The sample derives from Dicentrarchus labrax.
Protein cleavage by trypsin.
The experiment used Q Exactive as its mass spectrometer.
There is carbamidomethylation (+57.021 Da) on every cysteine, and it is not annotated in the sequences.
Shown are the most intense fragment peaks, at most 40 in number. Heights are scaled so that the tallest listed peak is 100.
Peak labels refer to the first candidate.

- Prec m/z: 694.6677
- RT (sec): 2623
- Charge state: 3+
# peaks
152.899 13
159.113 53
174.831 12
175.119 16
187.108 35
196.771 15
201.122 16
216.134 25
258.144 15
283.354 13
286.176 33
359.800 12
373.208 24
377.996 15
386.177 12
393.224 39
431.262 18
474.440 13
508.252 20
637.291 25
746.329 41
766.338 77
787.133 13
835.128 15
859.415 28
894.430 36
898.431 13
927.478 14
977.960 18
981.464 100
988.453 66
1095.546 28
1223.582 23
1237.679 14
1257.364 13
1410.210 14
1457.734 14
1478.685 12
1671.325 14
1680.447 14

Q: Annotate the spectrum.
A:
y1	175.119
y3	393.224
y4	508.252
y5	637.291
y6	766.338
y7	894.430
y8	981.464
y10	1223.582
b7	746.329
b8	859.415
b9	988.453
internal IS	201.122
internal SK	216.134
internal KE	258.144

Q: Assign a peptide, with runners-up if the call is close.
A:
* KGESQTDIEISKEEDFAR - strong

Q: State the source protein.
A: T-complex protein 1 subunit gamma (cct3, A0A8P4GF24), residues 248 to 265.

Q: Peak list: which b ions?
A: b7, b8 and b9.

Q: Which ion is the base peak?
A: The peak at m/z 981.464 comes from y8, that is, the last 8 residues (SKEEDFAR), charge 1+.